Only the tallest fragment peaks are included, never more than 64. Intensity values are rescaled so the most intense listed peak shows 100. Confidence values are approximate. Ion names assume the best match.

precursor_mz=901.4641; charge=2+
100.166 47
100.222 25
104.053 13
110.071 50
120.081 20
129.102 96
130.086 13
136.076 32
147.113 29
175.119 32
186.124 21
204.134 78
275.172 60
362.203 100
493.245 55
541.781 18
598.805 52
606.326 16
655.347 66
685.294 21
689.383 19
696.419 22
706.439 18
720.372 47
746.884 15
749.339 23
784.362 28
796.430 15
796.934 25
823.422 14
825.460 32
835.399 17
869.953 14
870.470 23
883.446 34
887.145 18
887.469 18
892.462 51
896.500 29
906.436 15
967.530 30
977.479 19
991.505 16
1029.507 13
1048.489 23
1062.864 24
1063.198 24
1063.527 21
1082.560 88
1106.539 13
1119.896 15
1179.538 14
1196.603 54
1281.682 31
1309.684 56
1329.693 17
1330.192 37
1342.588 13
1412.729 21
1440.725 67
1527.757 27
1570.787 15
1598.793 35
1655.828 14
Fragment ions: 104.053 (immonium M), 129.102 (a2), 130.086 (y1-NH3), 147.113 (y1), 186.124 (y2-H2O), 204.134 (y2), 275.172 (y3), 362.203 (y4), 493.245 (y5), 541.781 (b11 2+), 598.805 (b12 2+), 606.326 (y6), 655.347 (b13 2+), 696.419 (b7), 720.372 (y7), 823.422 (y16 2+), 825.460 (b8), 835.399 (y8), 892.462 (prec-H2O 2+), 896.500 (b9), 906.436 (y9), 967.530 (b10), 977.479 (y10), 1082.560 (b11), 1196.603 (b12), 1309.684 (b13), 1412.729 (a14), 1440.725 (b14), 1527.757 (b15), 1598.793 (b16), 1655.828 (b17)
Assignment: GVAARLQEAADNLMSAGK - 99%
Formula: C74H128N24O26S
Precursor error: -0.9 ppm
Backbone bonds with an ion: 12 of 17
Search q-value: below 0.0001
From protein: Fructose-bisphosphate aldolase (Amuc_0721, B2UQ23)
Protein positions: 320-337
Taxon: Akkermansia muciniphila
Measured neutral mass: 1800.914 Da
Stretches of unproven order: G1-V2, A3-Q7

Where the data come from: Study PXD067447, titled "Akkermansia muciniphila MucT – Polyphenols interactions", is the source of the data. Sample species: Akkermansia muciniphila ATCC BAA-835. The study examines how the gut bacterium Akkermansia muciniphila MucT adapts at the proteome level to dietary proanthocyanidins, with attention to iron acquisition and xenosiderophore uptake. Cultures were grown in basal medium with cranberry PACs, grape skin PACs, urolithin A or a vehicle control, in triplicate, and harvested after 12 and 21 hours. The sample: strain: MucT (ATCC BAA-835); material: cells; medium: basal medium; treatment: vehicle control; time: 21 h. The protein sample was treated with trypsin for digestion. Acquisition details: instrument Orbitrap Exploris 480, fragmentation HCD.